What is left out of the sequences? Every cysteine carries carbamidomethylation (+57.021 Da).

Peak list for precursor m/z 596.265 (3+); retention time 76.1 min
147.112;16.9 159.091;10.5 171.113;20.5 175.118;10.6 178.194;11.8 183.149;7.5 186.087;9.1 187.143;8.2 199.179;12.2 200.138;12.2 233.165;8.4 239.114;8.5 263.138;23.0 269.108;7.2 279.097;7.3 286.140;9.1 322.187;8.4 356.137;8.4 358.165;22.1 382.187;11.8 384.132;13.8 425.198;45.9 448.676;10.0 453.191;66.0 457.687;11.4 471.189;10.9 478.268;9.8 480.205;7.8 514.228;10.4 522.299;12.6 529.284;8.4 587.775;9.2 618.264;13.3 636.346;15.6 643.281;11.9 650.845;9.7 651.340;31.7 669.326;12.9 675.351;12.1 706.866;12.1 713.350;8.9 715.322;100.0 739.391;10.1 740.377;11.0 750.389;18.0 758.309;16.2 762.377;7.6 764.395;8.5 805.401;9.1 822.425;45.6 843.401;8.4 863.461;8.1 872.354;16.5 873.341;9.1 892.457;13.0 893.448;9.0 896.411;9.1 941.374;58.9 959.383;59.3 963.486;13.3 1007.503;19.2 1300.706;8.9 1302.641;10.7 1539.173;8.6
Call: LGDHGYDNSLPSMHPF (99%)
Backbone bonds with an ion: 9 of 15
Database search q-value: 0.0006
Protein: Bis(5'-adenosyl)-triphosphatase ENPP4 (ENPP4, Q9Y6X5)
Location: 333-348
Taxon: Homo sapiens
Cleavage: one end was not made by the enzyme
Fragment assignments:
b(2) 171.113
y(2) 263.138
b(3) 286.140
internal SMH 356.137
y(6)++ 358.165
y(3)-H2O 382.187
internal PSMH 453.191
b(9)-H2O++ 471.189
y(5) 618.264
b(6) 643.281
y(6) 715.322
b(7) 758.309
b(8) 872.354
b(9)-H2O 941.374
b(9) 959.383

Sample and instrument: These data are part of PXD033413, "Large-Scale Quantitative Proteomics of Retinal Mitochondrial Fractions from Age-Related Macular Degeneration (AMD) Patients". Source species: Homo sapiens. The sample: material: retinal pigment epithelium, organelle-enriched fraction; clinical group: no AMD (Minnesota Grading System stage 1). Protease for the digest: trypsin. Instrument: Orbitrap Fusion Lumos.